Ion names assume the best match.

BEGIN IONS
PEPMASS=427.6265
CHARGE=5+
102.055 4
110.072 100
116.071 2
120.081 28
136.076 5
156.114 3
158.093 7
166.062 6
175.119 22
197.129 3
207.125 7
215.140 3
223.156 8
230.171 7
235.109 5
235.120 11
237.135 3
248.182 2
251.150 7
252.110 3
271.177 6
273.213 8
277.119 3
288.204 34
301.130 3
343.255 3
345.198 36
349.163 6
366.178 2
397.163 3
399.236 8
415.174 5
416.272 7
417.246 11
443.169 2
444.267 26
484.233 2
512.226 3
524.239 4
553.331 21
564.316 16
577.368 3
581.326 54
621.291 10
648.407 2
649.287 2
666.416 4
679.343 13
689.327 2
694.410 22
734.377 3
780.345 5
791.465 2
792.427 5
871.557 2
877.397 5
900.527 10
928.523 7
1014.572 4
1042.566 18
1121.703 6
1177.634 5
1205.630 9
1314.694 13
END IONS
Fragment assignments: y1 175.119; y2 288.204; y3 417.246; y4 564.316; y5 679.343; y6 792.427; b1 345.198; b2 444.267; b3 581.326; b4 694.410; b5 791.465; b6 928.523; b7 1042.566; b8 1205.630; y1-NH3 158.093; y2-NH3 271.177; y3-H2O 399.236; a2 416.272; a3 553.331; a4 666.416; a6 900.527; a7 1014.572; a8 1177.634; int(PH-CO) 207.125; int(HL-CO) 223.156; int(PH) 235.120; int(VH) 237.135; int(HL) 251.150; int(HN) 252.110; int(FE) 277.119; int(YH) 301.130; int(PHN) 349.163; int(HID) 366.178; int(HNY) 415.174; int(PHNY) 512.226; int(PHNYH) 649.287; Imm-E 102.055; Imm-H 110.072; Imm-F 120.081; Imm-Y 136.076; intact tag 230.171
Sequence: [TMT6plex]-DVHLPHNYHIDFEIR
ID confidence: very high, 99%
Mods: a TMT 6/10/11-plex tag on the N-terminus
Monoisotopic mass: 2133.0959 Da
Error: +0.1 ppm
Intensity explained: 85%
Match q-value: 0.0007
Organism: Homo sapiens
Neutral mass: 2133.096 Da

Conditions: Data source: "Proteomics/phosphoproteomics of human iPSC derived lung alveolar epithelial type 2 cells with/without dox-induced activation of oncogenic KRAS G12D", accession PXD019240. This sample is of Homo sapiens origin. The sample: strain: iPSC line with NKX2-1 GFP and SFTPC tdTomato reporters; material: iPSC-derived alveolar epithelial type 2 cells; genotype: doxycycline-inducible KRAS G12D in AAVS1; extract: whole proteome; tmt mix: doxycycline vs vehicle. Cleaved with trypsin. The peptides were measured on Q Exactive HF-X. Where isotope peaks gave a fragment's charge, it was converted to its singly charged m/z.